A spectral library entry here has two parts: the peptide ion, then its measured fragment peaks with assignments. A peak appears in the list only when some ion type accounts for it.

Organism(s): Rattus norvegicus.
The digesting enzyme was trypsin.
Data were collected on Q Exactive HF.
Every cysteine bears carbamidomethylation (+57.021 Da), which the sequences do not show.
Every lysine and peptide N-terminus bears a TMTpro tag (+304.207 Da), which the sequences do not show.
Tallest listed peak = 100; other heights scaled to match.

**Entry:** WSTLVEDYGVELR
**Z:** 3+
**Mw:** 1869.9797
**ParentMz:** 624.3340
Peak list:
pico 136.076 intens. 35.7 (imm Y)
pico 158.092 intens. 6.5 (y1-NH3)
pico 175.119 intens. 21.5 (y1)
pico 201.123 intens. 6.7 (internal VE-CO)
pico 229.118 intens. 8.8 (internal VE)
pico 245.077 intens. 4.3 (internal ED)
pico 271.177 intens. 5.8 (y2-NH3)
pico 288.203 intens. 28.7 (y2)
pico 305.215 intens. 5.3 (whole tag)
pico 336.119 intens. 4.2 (internal DYG)
pico 344.145 intens. 6.9 (internal VED)
pico 417.246 intens. 16.0 (y3)
pico 463.299 intens. 6.4 (a1)
pico 491.294 intens. 22.9 (b1)
pico 516.314 intens. 11.5 (y4)
pico 560.315 intens. 13.6 (b2-H2O)
pico 573.336 intens. 64.6 (y5)
pico 578.326 intens. 20.8 (b2)
pico 651.379 intens. 9.7 (a3)
pico 661.363 intens. 76.3 (b3-H2O)
pico 679.374 intens. 100.0 (b3)
pico 736.399 intens. 82.7 (y6)
pico 764.463 intens. 17.4 (a4)
pico 774.447 intens. 25.0 (b4-H2O)
pico 792.458 intens. 91.9 (b4)
pico 851.426 intens. 62.0 (y7)
pico 891.526 intens. 15.4 (b5)
pico 962.458 intens. 18.2 (y8-H2O)
pico 980.469 intens. 79.4 (y8)
pico 1079.538 intens. 32.0 (y9)
pico 1135.597 intens. 12.4 (b7)
END
How sure: near certain